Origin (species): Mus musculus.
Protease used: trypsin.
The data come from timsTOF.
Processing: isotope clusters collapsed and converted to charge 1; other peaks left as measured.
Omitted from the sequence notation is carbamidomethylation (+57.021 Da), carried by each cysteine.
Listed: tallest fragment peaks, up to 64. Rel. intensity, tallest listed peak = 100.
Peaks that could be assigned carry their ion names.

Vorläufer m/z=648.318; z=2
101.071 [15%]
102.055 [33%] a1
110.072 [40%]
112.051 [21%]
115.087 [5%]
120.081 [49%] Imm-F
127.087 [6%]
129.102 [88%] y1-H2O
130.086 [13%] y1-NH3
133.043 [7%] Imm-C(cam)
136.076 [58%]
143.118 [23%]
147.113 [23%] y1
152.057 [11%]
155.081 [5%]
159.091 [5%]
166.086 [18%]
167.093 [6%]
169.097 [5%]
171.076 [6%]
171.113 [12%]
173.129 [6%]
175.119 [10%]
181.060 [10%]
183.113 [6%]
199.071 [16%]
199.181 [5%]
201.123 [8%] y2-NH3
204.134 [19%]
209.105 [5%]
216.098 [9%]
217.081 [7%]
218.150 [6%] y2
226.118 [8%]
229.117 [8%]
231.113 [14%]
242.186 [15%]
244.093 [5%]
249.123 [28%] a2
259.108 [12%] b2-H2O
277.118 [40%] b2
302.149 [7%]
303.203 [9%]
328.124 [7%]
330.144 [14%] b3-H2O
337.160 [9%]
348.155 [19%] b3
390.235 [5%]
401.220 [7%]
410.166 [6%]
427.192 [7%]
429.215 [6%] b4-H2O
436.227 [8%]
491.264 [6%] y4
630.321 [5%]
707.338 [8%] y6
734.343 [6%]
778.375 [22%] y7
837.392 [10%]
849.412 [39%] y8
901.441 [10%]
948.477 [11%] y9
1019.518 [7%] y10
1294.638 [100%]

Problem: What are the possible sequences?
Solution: EFAVAATDCIAK 99%